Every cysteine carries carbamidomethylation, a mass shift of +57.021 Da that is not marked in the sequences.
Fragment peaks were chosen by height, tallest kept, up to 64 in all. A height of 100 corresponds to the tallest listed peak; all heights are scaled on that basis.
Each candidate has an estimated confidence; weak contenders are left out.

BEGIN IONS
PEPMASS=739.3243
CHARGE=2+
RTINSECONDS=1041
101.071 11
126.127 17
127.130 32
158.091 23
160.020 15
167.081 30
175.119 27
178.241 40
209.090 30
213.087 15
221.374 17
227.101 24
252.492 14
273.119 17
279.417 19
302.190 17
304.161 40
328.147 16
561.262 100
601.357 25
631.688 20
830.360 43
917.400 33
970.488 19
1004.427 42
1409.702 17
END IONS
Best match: [Acetyl]-TTTQSSGPDGAEER
Probability correct: 90%
Modifications: acetylation on the N-terminus; Chemical formula: C57H92N18O28; Theoretical neutral mass: 1476.6328 Da; Precursor mass error: +0.8 ppm; Intensity explained: 34%; From protein: Uncharacterized protein (KCV87_23495, A0AA45L326); Protein positions: 2-15
Peak assignments:
* 101.071 = Imm-Q
* 158.091 = y1-NH3
* 175.119 = y1
* 213.087 = internal PD
* 227.101 = b2-H2O
* 304.161 = y2
* 328.147 = b3-H2O
* 830.360 = y8
* 1004.427 = y10

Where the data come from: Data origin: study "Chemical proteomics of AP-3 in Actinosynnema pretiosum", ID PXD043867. Material from Actinosynnema pretiosum was analysed. Mycelial lysate incubated with probe, UV 365 nm crosslinking, click to biotin-azide, streptavidin enrichment, on-bead trypsin digestion, TMT 126 (dead-YNE) / 127 (QG-YNE) labelling; nanoLC PepMap C18, Orbitrap Fusion Lumos. Sample details: strain: ATCC 31280; material: mycelium cell lysate; genotype: wild type; extract: photoaffinity probe pull-down, streptavidin enrichment; tmt mix: dead-YNE control probe (126) and QG-YNE AP-3 probe (127). Protease: trypsin. The spectra come from Orbitrap Fusion Lumos, and fragmentation was by HCD.